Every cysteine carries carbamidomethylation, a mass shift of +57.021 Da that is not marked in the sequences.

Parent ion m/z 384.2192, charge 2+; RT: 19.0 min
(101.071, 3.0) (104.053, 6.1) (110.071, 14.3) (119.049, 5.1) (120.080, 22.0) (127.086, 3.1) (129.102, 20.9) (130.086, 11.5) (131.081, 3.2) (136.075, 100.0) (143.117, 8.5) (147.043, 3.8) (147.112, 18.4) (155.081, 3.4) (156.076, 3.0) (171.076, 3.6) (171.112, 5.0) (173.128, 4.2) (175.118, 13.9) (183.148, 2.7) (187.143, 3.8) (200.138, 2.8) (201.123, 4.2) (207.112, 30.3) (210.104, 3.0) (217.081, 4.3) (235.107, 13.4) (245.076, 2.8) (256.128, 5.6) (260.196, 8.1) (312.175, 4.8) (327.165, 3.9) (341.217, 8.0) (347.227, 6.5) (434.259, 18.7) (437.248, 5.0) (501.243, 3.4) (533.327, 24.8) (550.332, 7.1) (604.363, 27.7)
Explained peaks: {"147.112": "y1", "260.196": "y2", "347.227": "y3", "434.259": "y4", "533.327": "y5", "604.363": "y6", "235.107": "b2", "129.102": "y1-18", "130.086": "y1-17", "207.112": "a2", "143.117": "internal AV-28", "171.112": "internal AV", "173.128": "internal SL-28", "201.123": "internal SL", "136.075": "immonium Y"}
Candidate: YAVSSLK, confident, 99%
Mods: none
Molecular formula: C35H58N8O11
Precursor mass error: +1.7 ppm
Intensity explained: 68%
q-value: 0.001
Protein match: Dolichyl-diphosphooligosaccharide--protein glycosyltransferase subunit 2 (LOC116290094, A0A6P8HJS3)
Neutral mass: 766.424 Da
Cleavage: one end was not made by the enzyme

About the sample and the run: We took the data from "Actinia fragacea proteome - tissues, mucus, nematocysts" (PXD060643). Species of origin: Actinia fragacea. The sample: extract: SDT buffer protein extract, trypsin digest. Peptides were generated by digestion with trypsin. Spectrometer: Q Exactive HF.